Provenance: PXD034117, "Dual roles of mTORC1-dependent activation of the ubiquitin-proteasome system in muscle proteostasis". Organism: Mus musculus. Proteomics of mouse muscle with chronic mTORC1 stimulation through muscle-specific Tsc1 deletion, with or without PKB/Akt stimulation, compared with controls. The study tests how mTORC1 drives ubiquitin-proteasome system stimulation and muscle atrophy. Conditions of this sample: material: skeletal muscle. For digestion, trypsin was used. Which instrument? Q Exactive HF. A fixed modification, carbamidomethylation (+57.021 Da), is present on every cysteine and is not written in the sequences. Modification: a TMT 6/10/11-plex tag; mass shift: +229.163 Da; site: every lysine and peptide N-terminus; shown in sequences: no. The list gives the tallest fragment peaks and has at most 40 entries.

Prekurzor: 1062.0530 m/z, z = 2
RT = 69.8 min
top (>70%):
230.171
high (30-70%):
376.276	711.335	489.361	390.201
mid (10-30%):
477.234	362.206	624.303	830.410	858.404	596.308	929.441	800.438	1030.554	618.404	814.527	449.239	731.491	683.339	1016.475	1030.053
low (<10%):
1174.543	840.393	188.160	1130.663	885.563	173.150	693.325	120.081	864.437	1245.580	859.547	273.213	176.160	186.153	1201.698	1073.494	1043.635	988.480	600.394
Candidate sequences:
1) CSFSFASGTAM(+15.99)LELK [99%]
Modifications: oxidation on M11 | Calculated monoisotopic mass: 2122.0844 Da | Error: +3.3 ppm | Cleavages seen: 14 of 14 | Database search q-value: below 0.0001 | Protein match: Titin (Ttn, A2ASS6) | Species: Mus musculus | Observed mass: 2122.091 Da
Peak identities: 120.081: imm(F); 230.171: tag ion; 362.206: a1; 376.276: y1; 390.201: b1; 449.239: a2; 477.234: b2; 489.361: y2; 596.308: a3; 600.394: y3-18; 618.404: y3; 624.303: b3; 683.339: a4; 693.325: b4-18; 711.335: b4; 731.491: y4; 814.527: y5-64; 830.410: a5; 840.393: b5-18; 858.404: b5; 885.563: y6-64; 929.441: b6; 988.480: a7; 1016.475: b7; 1030.053: prec-64(2+); 1030.554: prec-64(2+) M+1; 1043.635: y8-64; 1073.494: b8; 1130.663: y9-64; 1174.543: b9; 1201.698: y10-64; 1245.580: b10